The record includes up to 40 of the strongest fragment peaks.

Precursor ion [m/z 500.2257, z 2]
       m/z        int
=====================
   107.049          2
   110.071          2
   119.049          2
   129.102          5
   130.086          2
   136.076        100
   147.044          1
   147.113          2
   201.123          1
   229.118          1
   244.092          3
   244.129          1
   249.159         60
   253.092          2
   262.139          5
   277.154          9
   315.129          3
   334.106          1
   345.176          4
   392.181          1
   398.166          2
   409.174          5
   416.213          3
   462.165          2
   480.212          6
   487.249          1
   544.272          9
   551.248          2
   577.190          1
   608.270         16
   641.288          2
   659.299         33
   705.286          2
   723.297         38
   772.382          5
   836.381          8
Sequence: YLDGAAM(+15.99)DK (confidence 99%)
Modified residues: oxidation on M7 | Formula: C42H66N10O16S | Calculated mass: 998.4379 Da | Mass error: -1.0 ppm | Matched intensity: 95% | Bonds covered: 8 of 8 | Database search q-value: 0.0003 | From protein: Allophycocyanin beta chain (apcB, Q01952) | Protein positions: 18-26 | Organism: Synechocystis sp. | Observed mass: 998.437 Da | Stretches of unproven order: none
Explained peaks: 136.08 (imm(Y)) | 249.16 (a(2)) | 723.30 (y(7)) | 659.30 (y(7)-64) | 608.27 (y(6)) | 277.15 (b(2)) | 544.27 (y(6)-64) | 836.38 (y(8)) | 480.21 (y(4)) | 772.38 (y(8)-64) | 409.17 (y(3)) | 129.10 (y(1)-18) | 262.14 (y(2)) | 345.18 (y(3)-64) | 416.21 (y(4)-64) | 244.09 (DGA internal) | 315.13 (DGAA internal) | 147.11 (y(1)) | 705.29 (y(7)-18) | 551.25 (y(5)) | 130.09 (y(1)-17) | 392.18 (b(3)) | 201.12 (LD-28 internal) | 334.11 (AM(+15.99)D internal) | 487.25 (y(5)-64) | 229.12 (LD internal) | 244.13 (y(2)-18)

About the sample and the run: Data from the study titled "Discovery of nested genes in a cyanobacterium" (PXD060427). The sample derives from Synechocystis sp. PCC 6803. Recorded for this sample: strain: PCC 6803 wild type; material: cells; genotype: wild type carrying rhamnose-inducible FLAG-tagged protein plasmid; medium: CD medium, high-density cultivation; time: 24 h after rhamnose induction; extract: anti-FLAG co-immunoprecipitation eluate. Digestion of the proteins employed trypsin. For these measurements the instrument was Q Exactive HF. These are deconvoluted peaks, so an ion of higher charge, the precursor included, can appear at its 1+ m/z.